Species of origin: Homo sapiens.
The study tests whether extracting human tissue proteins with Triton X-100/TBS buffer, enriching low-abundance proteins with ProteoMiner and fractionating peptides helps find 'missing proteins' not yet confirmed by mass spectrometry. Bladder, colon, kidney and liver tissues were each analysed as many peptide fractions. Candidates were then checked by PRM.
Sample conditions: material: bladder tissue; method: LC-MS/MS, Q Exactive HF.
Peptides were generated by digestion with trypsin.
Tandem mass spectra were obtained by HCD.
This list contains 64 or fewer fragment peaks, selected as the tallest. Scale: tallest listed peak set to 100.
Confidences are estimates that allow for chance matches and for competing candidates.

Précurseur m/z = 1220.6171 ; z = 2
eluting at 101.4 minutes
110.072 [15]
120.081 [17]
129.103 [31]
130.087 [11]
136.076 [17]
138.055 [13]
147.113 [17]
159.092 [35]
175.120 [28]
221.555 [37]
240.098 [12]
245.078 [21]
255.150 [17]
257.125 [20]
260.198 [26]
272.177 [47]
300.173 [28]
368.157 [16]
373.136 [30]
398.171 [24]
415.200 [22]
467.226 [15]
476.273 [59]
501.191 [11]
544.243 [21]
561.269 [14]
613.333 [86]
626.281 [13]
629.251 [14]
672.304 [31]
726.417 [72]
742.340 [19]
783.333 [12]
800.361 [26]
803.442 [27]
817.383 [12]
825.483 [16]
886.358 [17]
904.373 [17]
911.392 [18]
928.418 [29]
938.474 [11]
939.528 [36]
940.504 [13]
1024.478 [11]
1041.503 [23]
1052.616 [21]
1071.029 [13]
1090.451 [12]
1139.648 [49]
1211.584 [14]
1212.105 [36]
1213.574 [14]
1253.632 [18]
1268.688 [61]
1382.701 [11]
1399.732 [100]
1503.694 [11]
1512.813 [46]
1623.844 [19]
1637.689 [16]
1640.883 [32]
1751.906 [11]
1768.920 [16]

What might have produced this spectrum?
- WLDEQQQIMESLNVLHSELK - 99%

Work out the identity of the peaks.
110.072 = immonium H; 129.103 = y_1-H2O; 130.087 = y_1-NH3; 147.113 = y_1; 159.092 = immonium W; 245.078 = int DE; 257.125 = int QQ; 260.198 = y_2; 272.177 = a_2; 300.173 = b_2; 373.136 = int DEQ; 415.200 = b_3; 467.226 = int LHSE; 476.273 = y_4; 544.243 = b_4; 613.333 = y_5; 672.304 = b_5; 726.417 = y_6; 783.333 = b_6-NH3; 800.361 = b_6; 825.483 = y_7; 911.392 = b_7-NH3; 928.418 = b_7; 939.528 = y_8; 1024.478 = b_8-NH3; 1041.503 = b_8; 1052.616 = y_9; 1071.029 = y_18++; 1139.648 = y_10; 1212.105 = p-NH3++; 1268.688 = y_11; 1382.701 = y_12-NH3; 1399.732 = y_12; 1512.813 = y_13; 1623.844 = y_14-NH3; 1640.883 = y_14; 1751.906 = y_15-NH3; 1768.920 = y_15

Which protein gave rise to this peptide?
Centromere protein K (CENPK, Q9BS16), residues 128 to 147.

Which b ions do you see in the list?
b2, b3, b4, b5, b6, b7 and b8.

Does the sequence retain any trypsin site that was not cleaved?
None present.